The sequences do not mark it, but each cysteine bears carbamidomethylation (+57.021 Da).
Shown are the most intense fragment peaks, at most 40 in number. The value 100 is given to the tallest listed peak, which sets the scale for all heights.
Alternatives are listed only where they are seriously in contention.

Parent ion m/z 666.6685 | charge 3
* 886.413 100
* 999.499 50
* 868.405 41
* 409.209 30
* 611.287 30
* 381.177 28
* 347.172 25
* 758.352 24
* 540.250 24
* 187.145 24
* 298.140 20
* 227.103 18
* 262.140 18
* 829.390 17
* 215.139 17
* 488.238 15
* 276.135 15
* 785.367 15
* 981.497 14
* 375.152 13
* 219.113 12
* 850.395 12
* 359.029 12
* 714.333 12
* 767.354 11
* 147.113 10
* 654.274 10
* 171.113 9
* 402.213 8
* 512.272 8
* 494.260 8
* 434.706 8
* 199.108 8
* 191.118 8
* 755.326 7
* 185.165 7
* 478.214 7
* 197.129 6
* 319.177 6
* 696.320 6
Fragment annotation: y1 = 147.113 | y2 = 262.140 | y3 = 409.209 | y4 = 540.250 | y5 = 611.287 | y6 = 758.352 | y7 = 829.390 | b2 = 215.139 | b5 = 488.238 | b7 = 714.333 | b8 = 785.367 | b9 = 886.413 | b10 = 999.499 | y8-H2O++ = 434.706 | b2-H2O = 197.129 | b7-H2O = 696.320 | b8-H2O = 767.354 | b9-H2O = 868.405 | b10-H2O = 981.497 | a2 = 187.145 | int. IG = 171.113 | int. AF-CO = 191.118 | int. PE-CO = 199.108 | int. AF = 219.113 | int. PE = 227.103 | int. GAF = 276.135 | int. PEA = 298.140 | int. GAFA = 347.172 | int. TGTD = 375.152 | int. PEATI = 512.272
Call: LTGTDPEATIIGAFAMFDK
Match confidence: confident, 99%
Modifications: none | Chemical formula: C90H140N20O29S | Theoretical neutral mass: 1996.9816 Da | Error: +1.0 ppm | Explained intensity: 85% | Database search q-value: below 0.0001

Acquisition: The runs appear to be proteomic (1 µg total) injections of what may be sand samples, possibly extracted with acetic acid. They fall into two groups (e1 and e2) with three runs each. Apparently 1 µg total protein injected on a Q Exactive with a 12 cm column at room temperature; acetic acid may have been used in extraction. Protein digestion was performed with trypsin. How were the ions fragmented? By HCD.